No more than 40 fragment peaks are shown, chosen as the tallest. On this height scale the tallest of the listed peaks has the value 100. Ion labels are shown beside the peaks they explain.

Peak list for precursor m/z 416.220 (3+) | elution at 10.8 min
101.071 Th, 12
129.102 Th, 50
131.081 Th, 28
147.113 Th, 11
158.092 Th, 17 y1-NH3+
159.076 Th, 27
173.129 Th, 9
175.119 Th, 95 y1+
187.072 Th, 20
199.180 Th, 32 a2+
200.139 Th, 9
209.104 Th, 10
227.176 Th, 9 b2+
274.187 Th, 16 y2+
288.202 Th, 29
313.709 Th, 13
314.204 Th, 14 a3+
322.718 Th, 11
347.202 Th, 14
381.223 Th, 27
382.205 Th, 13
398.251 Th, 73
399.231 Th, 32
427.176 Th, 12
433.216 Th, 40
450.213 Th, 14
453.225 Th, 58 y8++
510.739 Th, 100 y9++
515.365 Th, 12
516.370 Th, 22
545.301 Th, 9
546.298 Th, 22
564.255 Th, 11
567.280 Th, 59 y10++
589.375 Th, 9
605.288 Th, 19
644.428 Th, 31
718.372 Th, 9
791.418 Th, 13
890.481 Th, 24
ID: LLDSGSRDEVR
Probability: 0.99
Modified residues: none | Formula: C50H87N17O20 | Calculated mass: 1245.6313 Da | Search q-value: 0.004 | Species: Akkermansia muciniphila | Precursor neutral mass: 1245.638 Da | Order not shown by the fragments: S4-E9

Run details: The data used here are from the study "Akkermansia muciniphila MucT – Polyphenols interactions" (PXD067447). Sampled organism(s): Akkermansia muciniphila ATCC BAA-835. For digestion, trypsin was used. The peptide ions were fragmented by HCD; the mass spectrometer was Orbitrap Exploris 480.